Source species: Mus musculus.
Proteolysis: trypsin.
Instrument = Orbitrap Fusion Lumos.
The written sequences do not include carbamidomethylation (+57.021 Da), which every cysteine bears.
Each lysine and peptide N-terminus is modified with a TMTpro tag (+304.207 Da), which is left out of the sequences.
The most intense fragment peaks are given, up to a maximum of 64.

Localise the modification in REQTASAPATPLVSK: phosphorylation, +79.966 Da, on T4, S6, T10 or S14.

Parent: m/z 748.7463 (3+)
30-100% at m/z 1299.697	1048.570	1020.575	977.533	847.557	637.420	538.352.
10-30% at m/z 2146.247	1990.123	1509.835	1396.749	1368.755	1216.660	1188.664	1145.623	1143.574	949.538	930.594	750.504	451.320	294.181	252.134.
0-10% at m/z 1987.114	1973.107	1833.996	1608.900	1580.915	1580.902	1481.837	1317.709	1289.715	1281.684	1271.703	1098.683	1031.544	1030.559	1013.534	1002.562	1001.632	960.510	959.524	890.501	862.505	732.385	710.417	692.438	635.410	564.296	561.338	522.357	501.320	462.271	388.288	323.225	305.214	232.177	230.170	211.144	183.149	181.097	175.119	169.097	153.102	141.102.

The modification is assigned to T10: REQTASAPAT[Phospho]PLVSK. b6 at 977.533, b7 at 1048.570 and b9 at 1216.660: consistent with T10, not with S6. Fits T10, not S14: y2 at 538.352, y3 at 637.420 and y5 at 847.557. The site that agrees with b6 at 977.533, b7 at 1048.570 and b9 at 1216.660 is T10 and not T4.

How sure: 0.99
Peaks accounted for: internal AP-CO 141.102; internal AP 169.097; internal PL-CO 183.149; internal PL 211.144; whole tag 305.214; y1 451.320; y7-H3PO4++ 501.320; y2 538.352; y3 637.420; y4 750.504; y5 847.557; a5 862.505; b5 890.501; y6-H3PO4 930.594; a6 949.538; b6-H2O 959.524; b6-NH3 960.510; b6 977.533; y7-H3PO4 1001.632; a7 1020.575; b7-H2O 1030.559; b7-NH3 1031.544; b7 1048.570; y8-H3PO4 1098.683; b8 1145.623; a9 1188.664; b9 1216.660; b10-H3PO4 1299.697; b11-H3PO4 1396.749; b12-H3PO4 1509.835; b13-H3PO4 1608.900